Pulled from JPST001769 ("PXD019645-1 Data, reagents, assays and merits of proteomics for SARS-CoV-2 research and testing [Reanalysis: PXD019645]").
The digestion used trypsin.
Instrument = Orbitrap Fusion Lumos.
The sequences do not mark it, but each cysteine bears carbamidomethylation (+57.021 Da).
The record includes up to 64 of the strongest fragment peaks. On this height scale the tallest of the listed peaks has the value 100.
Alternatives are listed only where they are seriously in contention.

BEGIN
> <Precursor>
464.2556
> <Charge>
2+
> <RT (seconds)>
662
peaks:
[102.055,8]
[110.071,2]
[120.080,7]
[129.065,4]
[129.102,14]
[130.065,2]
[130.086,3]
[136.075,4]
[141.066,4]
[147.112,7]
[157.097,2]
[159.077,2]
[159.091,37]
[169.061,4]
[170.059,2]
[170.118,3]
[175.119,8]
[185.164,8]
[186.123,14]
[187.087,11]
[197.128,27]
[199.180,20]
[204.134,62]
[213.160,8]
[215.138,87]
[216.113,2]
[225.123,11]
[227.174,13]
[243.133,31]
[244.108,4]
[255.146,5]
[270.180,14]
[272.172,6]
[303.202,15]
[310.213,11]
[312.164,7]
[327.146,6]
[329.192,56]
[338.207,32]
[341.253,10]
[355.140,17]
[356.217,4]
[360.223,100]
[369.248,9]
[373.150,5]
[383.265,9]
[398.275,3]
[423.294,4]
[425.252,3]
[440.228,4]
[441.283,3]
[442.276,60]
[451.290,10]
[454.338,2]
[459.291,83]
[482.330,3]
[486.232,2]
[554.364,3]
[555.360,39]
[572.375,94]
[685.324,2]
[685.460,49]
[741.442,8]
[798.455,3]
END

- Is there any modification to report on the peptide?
  No modifications to list.

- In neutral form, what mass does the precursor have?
  With 1.00728 as the proton mass, (m/z − 1.00728) × 2 = 926.497 Da.

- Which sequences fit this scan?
  EGWLLGPR
Conf.: confident, 99%
Other candidates: none close

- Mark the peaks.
  y4 (442.28) | y3 (329.19) | y5 (555.36) | imm(W) (159.09) | b3-H2O (355.14) | y6 (741.44) | a1 (102.06) | y1 (175.12) | y3-NH3 (312.16) | y2 (272.17) | b3 (373.15) | y2-NH3 (255.15) | b2-H2O (169.06) | y4-NH3 (425.25) | y7 (798.46) | b4 (486.23) | a2 (159.08)

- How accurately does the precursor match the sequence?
  The error is -0.8 ppm relative to the theoretical m/z of 464.2560.

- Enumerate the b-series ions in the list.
  b3 and b4.